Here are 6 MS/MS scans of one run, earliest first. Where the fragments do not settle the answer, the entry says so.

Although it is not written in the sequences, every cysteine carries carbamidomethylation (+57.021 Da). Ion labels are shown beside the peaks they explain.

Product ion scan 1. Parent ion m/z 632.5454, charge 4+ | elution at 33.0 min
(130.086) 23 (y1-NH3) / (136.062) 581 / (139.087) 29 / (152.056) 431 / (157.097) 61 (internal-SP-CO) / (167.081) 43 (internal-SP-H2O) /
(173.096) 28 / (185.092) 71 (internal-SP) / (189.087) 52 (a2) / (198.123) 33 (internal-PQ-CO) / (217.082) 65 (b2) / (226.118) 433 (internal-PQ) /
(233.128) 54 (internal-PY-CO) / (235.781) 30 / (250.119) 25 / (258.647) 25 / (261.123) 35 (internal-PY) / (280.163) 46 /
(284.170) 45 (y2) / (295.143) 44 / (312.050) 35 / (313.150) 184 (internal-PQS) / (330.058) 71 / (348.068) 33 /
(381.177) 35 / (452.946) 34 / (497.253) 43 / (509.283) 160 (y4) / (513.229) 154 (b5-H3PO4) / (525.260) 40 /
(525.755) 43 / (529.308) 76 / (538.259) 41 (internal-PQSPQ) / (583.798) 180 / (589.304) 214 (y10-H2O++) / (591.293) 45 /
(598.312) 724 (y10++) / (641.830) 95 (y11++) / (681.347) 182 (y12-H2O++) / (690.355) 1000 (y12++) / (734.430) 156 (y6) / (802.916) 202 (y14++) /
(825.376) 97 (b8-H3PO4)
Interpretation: DTLS(ph)NPQSPQPSPYNSPKPQHK
Match confidence: likely
Other possibilities: DTLSNPQS(ph)PQPSPYNSPKPQHK [long shot]
Too few site-determining ions to place the modification firmly.
Measured neutral mass: 2526.152 Da

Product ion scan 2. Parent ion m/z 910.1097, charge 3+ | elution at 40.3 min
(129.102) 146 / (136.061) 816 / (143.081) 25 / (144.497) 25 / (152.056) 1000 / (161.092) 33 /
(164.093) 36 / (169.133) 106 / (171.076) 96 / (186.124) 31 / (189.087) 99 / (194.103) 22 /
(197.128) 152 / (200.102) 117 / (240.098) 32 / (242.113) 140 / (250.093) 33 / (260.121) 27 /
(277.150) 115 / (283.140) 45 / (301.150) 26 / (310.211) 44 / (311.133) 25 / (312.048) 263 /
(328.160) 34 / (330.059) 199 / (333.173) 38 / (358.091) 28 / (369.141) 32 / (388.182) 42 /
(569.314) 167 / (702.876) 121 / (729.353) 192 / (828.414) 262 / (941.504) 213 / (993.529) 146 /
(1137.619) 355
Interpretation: unidentified
Measured neutral mass: 2727.307 Da

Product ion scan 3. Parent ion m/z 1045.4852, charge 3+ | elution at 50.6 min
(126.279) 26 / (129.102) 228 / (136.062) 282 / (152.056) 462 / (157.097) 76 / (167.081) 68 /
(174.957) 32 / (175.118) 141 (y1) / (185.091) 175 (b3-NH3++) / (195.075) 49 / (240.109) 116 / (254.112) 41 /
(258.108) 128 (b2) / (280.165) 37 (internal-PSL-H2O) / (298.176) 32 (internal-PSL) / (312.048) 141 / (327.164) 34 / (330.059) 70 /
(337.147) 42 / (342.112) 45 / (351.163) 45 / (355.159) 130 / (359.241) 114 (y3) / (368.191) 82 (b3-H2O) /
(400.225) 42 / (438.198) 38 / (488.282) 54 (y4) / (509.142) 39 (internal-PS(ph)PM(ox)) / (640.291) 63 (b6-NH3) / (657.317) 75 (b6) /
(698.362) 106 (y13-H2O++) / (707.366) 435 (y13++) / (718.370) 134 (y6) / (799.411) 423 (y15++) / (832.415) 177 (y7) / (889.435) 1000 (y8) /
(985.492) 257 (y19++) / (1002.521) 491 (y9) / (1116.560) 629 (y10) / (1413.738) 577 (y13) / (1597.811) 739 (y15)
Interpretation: QEKPSSPS(ph)PM(ox)PSSTPSPSLNLGNTEEAIR
Match confidence: very likely
Other possibilities: none
Intensity explained: 75%; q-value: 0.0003; Measured neutral mass: 3133.434 Da

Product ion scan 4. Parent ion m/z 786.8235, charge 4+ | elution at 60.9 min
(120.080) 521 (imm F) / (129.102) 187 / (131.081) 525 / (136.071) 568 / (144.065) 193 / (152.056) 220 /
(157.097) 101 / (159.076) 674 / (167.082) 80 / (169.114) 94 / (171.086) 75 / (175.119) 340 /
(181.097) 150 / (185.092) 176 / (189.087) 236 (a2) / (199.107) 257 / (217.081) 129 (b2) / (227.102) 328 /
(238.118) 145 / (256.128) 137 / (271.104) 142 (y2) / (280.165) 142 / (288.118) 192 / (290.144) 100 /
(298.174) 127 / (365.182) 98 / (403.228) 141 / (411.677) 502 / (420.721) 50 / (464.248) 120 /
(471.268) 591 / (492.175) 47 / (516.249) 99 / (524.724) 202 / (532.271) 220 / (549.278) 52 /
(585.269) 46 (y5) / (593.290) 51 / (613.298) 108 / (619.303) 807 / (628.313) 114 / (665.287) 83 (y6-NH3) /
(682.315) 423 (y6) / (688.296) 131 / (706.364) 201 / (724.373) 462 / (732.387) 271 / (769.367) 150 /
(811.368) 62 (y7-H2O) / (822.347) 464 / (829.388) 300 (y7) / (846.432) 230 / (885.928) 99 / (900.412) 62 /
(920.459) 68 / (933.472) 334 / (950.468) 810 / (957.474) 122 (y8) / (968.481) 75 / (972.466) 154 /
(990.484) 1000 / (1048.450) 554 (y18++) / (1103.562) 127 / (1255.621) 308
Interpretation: DTYS(ph)DRSGSSS(ph)PDSEITELKFPSINHD
Match confidence: long shot
Other possibilities: DTYSDRS(ph)GSSS(ph)PDSEITELKFPSINHD [long shot]; DTYSDRSGS(ph)SS(ph)PDSEITELKFPSINHD [long shot]; DTYSDRSGSS(ph)S(ph)PDSEITELKFPSINHD [long shot]
Too few site-determining ions to place the modification firmly.
Measured neutral mass: 3143.265 Da

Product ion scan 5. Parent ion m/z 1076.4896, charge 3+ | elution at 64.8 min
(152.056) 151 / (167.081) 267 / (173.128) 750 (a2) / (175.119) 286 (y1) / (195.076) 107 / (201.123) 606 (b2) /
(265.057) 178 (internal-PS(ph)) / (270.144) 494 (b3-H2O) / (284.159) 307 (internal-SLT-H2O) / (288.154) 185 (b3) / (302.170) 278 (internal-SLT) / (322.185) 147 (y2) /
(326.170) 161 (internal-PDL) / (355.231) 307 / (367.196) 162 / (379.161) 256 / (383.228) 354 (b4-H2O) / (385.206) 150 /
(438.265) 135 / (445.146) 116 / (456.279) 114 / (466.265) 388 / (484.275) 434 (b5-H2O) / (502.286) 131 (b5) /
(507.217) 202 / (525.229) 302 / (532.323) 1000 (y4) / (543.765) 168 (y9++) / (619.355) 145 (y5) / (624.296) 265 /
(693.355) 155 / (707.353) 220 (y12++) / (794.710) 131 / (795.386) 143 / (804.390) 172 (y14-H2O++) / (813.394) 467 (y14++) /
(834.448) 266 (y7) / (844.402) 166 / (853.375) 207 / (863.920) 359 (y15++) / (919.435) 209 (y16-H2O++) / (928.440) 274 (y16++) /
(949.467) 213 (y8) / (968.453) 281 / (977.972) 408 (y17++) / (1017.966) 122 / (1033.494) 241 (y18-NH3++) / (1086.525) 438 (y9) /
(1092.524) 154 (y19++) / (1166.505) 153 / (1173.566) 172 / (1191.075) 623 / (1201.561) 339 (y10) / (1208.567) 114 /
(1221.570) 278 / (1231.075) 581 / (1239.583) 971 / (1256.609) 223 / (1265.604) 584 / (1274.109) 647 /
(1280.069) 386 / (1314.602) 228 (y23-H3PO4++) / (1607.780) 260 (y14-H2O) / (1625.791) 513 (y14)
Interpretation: TVSLTPS(ph)PT(ph)TQVETPDLVDHDNTSPLFR
Match confidence: likely
Other possibilities: TVSLT(ph)PS(ph)PTTQVETPDLVDHDNTSPLFR [long shot]; TVSLTPS(ph)PTT(ph)QVETPDLVDHDNTSPLFR [long shot]
Too few site-determining ions to place the modification firmly.
Measured neutral mass: 3226.447 Da

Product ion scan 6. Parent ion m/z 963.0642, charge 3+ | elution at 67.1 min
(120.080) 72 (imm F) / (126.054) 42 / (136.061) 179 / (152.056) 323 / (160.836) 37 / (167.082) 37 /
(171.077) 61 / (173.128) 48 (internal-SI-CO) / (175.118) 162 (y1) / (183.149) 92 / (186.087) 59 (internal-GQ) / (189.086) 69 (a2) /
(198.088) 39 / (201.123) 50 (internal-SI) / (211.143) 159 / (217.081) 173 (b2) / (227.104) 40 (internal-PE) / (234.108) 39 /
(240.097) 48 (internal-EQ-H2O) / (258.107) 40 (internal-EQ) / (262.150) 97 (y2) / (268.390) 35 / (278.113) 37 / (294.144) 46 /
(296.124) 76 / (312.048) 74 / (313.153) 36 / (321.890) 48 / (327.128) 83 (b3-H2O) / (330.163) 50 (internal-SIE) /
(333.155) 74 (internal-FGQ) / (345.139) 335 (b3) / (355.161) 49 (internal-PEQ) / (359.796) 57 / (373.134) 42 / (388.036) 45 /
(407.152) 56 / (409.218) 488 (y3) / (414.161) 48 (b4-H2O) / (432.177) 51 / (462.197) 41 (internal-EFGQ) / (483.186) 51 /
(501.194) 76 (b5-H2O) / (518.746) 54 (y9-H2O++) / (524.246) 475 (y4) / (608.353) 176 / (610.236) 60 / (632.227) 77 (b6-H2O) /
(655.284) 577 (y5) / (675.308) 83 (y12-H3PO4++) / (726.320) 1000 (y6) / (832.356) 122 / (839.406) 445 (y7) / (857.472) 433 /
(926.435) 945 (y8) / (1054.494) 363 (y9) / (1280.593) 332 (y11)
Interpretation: SEQSSMSIEFGQES(ph)PEQSLAMDFSR
Match confidence: very likely
Other possibilities: none
Intensity explained: 72%; Measured neutral mass: 2886.171 Da

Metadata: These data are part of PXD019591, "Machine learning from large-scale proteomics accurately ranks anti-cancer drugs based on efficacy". Organism of origin: Homo sapiens. Recorded for this sample: material: cancer cell line. Digestion of the proteins employed trypsin. The measurements were made on Q Exactive Plus.